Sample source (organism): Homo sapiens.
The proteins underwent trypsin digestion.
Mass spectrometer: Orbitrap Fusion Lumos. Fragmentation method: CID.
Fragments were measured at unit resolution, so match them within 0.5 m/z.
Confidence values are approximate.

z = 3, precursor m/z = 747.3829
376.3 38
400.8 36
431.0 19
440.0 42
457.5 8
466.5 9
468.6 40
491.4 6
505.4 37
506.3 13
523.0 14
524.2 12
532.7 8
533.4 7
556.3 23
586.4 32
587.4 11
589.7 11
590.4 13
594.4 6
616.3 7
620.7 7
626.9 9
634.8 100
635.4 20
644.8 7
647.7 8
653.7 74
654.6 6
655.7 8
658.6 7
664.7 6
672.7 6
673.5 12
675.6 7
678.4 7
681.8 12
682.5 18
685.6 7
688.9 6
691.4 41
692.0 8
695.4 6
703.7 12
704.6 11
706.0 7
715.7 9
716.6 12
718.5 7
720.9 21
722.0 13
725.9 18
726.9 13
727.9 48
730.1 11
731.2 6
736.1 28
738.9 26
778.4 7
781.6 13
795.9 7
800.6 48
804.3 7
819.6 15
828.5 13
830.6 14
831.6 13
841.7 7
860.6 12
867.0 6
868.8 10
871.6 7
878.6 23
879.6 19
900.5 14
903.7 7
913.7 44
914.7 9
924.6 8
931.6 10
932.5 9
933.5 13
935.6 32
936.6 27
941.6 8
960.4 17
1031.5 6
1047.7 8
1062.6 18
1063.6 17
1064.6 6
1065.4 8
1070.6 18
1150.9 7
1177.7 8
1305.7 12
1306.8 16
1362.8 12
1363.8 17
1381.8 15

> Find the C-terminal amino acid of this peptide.
Lysine, symbol K.

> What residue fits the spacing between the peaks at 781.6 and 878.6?
For a gap of 97.0, the match is proline (P), with residue mass 97.1.

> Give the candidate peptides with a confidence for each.
(+229.16)-ENLPFTMNEGPFEEK(+229.16) (secure, 99%)

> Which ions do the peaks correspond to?
y1 (376.3) | y2 (505.4) | y4 (781.6) | y5 (878.6) | y5++ (440.0) | y6 (935.6) | y6++ (468.6) | y9++ (655.7) | y10++ (706.0) | y14++ (941.6) | b3 (586.4) | b5 (830.6) | b6 (931.6) | b7 (1062.6) | b9 (1305.7) | b9++ (653.7) | b10 (1362.8) | b13++ (868.8) | y3-H2O (616.3) | y5-H2O (860.6) | b6-H2O (913.7) | b7-H2O++ (523.0) | y2 13C (506.3) | b3 13C (587.4) | b6-H2O 13C (914.7)

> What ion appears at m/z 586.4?
That peak, m/z 586.4, is b3: the first 3 residues (ENL), charge 1+.

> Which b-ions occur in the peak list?
b3, b5, b6, b7, b9, b10 and b13.

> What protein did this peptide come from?
Centriolin (CNTRL, Q7Z7A1), residues 2205 to 2219.

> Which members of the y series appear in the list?
y1, y2, y4, y5, y6, y9, y10 and y14.